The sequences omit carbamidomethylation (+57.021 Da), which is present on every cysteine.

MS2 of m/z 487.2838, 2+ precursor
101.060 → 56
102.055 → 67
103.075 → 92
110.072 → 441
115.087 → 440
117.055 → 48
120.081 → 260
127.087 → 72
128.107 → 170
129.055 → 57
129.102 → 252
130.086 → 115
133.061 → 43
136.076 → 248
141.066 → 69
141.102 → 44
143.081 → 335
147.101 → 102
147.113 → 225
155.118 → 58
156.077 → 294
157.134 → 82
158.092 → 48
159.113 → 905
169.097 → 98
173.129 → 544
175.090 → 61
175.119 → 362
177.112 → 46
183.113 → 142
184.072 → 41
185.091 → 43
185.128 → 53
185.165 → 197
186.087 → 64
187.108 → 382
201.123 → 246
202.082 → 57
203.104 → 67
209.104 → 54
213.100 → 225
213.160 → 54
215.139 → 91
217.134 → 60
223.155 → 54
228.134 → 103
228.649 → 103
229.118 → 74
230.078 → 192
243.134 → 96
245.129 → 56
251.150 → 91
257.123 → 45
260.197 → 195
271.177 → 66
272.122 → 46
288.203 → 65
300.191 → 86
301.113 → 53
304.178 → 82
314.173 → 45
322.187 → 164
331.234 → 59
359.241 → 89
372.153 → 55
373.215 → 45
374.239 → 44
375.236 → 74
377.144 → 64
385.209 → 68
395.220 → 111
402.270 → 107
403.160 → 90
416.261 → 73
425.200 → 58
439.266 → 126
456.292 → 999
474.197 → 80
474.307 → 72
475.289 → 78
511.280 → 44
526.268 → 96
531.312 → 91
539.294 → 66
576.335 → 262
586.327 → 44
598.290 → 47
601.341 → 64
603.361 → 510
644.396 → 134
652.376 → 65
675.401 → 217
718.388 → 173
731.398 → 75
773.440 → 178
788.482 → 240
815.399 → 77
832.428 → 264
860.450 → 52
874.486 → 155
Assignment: VTELEAALK - 99%
PTMs: none; Calculated monoisotopic mass: 972.5492 Da; Precursor mass error: +4.0 ppm; Backbone bonds with an ion: 8 of 8; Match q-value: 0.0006; Source protein: Uncharacterized protein (CHLRE_05g239500v5, A0A2K3DT34); Location: 661-669; Taxon: Chlamydomonas reinhardtii; Neutral mass: 972.553 Da
Peaks accounted for:
ion	m/z
y1	147.113
y2	260.197
y3	331.234
y4	402.270
y5	531.312
y6	644.396
y7	773.440
y8	874.486
b2	201.123
y1-H2O	129.102
y1-NH3	130.086
b2-H2O	183.113
a2	173.129
imm. E	102.055

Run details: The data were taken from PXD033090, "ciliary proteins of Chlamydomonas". The sample is from Chlamydomonas reinhardtii. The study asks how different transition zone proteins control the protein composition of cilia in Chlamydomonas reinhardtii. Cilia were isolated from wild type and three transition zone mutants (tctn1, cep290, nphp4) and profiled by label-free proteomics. Conditions of this sample: strain: 21gr (CC-1690, mt+); genotype: wild type; material: cilia. The digestion used trypsin. Measured on Q Exactive HF (HCD).